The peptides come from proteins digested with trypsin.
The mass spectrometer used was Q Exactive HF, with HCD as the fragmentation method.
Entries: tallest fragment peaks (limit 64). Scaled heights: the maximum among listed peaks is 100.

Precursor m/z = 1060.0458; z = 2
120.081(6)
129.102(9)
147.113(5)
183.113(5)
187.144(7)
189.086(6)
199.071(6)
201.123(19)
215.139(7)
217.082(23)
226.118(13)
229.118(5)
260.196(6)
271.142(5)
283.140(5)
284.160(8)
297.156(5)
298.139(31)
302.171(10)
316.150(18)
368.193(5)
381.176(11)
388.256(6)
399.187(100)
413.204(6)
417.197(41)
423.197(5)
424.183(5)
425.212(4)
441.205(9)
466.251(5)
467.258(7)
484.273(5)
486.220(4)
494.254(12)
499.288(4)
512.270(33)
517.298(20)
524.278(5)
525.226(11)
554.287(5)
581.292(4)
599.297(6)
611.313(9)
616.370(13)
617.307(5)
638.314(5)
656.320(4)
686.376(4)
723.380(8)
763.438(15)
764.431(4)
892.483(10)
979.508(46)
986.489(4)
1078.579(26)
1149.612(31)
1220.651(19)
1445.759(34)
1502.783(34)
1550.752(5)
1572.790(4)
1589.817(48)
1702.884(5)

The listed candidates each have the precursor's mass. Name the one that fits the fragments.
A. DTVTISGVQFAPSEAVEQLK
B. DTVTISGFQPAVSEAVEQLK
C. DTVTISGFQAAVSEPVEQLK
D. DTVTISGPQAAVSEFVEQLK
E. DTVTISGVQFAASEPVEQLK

Choose D, DTVTISGPQAAVSEFVEQLK.

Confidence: confident
Labelled peaks: 120.081 -> F immonium, 129.102 -> y1-H2O, 147.113 -> y1, 183.113 -> internal TV-H2O, 187.144 -> internal TI-CO, 189.086 -> a2, 199.071 -> b2-H2O, 201.123 -> internal TV, 215.139 -> internal TI, 217.082 -> b2, 226.118 -> internal PQ, 229.118 -> internal VE, 260.196 -> y2, 271.142 -> internal QAA, 283.140 -> internal GPQ, 284.160 -> internal TVT-H2O, 297.156 -> internal PQA, 298.139 -> b3-H2O, 302.171 -> internal TVT, 316.150 -> b3, 368.193 -> internal PQAA, 388.256 -> y3, 399.187 -> b4-H2O, 417.197 -> b4, 467.258 -> internal PQAAV, 499.288 -> y4-H2O, 512.270 -> b5-H2O, 517.298 -> y4, 599.297 -> b6-H2O, 616.370 -> y5, 617.307 -> b6, 656.320 -> b7-H2O, 723.380 -> y13²⁺, 763.438 -> y6, 892.483 -> y7, 979.508 -> y8, 1078.579 -> y9, 1149.612 -> y10, 1220.651 -> y11, 1445.759 -> y13, 1502.783 -> y14, 1572.790 -> y15-NH3, 1589.817 -> y15, 1702.884 -> y16